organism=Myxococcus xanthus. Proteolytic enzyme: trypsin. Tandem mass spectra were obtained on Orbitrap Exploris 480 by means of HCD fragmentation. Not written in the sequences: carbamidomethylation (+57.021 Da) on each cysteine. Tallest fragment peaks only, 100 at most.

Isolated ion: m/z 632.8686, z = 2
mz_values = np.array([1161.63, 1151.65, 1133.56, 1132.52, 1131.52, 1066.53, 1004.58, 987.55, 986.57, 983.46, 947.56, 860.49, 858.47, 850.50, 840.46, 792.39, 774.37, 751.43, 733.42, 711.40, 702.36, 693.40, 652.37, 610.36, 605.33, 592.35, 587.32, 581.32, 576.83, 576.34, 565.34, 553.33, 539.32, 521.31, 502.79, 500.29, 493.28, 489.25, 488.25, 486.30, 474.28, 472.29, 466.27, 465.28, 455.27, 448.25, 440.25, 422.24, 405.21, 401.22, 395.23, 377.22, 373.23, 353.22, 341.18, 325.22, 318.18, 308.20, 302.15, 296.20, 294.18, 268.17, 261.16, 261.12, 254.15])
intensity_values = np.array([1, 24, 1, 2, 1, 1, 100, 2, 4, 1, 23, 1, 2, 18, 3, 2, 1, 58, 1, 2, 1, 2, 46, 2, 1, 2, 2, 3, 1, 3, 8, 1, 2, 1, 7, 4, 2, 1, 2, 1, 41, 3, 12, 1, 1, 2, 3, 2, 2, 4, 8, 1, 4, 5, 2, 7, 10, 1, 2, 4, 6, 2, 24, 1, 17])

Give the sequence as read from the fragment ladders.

Given a precursor m/z of 632.8686 and a charge of 2+, the neutral mass equals 1263.723 Da.

The y series is read from the C-terminus and starts from water plus a proton (19.018):
y2 294.18: +275.16 = a gap that could be F + K
y3 395.23: +101.05 = T
y4 466.27: +71.04 = A
y5 565.34: +99.07 = V
y6 652.37: +87.03 = S
y7 751.43: +99.06 = V
y8 850.50: +99.07 = V
y9 947.56: +97.06 = P
y10 1004.58: +57.02 = G
y11 1151.65: +147.07 = F
Mass difference, last y ion to MH+: 113.08 = L/I

b series, N-terminal end first, starting from the mass of a proton (1.007):
b2 261.16: +260.15 = a gap that could be F + L/I
b3 318.18: +57.02 = G

These singly charged ions give only part of the sequence: LFGPVVSVAT<275.16>. I and L are not distinguished.

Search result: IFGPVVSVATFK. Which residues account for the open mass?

FK accounts for the 275.16 gap (calc. 275.163).
Peptide mass: 1263.723 Da (calculated).

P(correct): 99%
Ion assignments: 1004.58 y10 | 751.43 y7 | 652.37 y6 | 474.28 y9^2+ | 261.16 b2 | 1151.65 y11 | 947.56 y9 | 850.50 y8 | 254.15 int GPV | 466.27 y4 | 318.18 b3 | 395.23 y3 | 565.34 y5 | 502.79 y10^2+ | 294.18 y2 | 353.22 int GPVV | 296.20 int PVV | 986.57 y10-18 | 401.22 int FGPV | 987.55 y10-17 | 448.25 y4-18 | 302.15 int FGP | 733.42 y7-18 | 465.28 y9-18^2+ | 553.33 int PVVSVA | 377.22 y3-18